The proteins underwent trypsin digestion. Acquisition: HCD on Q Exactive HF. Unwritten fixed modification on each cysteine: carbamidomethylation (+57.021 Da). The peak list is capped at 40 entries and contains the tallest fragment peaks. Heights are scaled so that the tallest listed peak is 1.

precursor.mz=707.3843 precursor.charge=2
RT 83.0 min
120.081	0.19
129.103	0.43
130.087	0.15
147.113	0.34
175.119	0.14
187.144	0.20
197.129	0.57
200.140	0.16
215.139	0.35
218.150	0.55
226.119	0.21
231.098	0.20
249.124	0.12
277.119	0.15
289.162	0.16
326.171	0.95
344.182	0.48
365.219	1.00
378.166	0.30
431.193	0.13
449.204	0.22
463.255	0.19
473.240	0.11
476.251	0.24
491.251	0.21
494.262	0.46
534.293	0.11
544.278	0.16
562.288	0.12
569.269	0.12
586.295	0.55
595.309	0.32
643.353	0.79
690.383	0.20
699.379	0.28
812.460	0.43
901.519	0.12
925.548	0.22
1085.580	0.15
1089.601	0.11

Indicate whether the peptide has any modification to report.
None.

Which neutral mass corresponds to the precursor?
1412.754 Da, where the mass equals 2 times (m/z − 1.00728).

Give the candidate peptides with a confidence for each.
AGVTCIILPAENR
How sure: 0.99

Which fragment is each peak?
mz,ion
643.35,y11^2
586.30,y5
812.46,y7
699.38,y6
925.55,y8
200.14,a3
289.16,y2
1085.58,y9
175.12,y1
569.27,y5-NH3
534.29,y9-H2O^2

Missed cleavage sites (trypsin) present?
The peptide contains none.

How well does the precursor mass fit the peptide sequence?
The error is +6.7 ppm, given a calculated m/z of 707.3796.

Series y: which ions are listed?
y1, y2, y5, y6, y7, y8, y9 and y11.

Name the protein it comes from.
Lon protease homolog, mitochondrial (Lonp1, Q8CGK3), residues 894 to 906.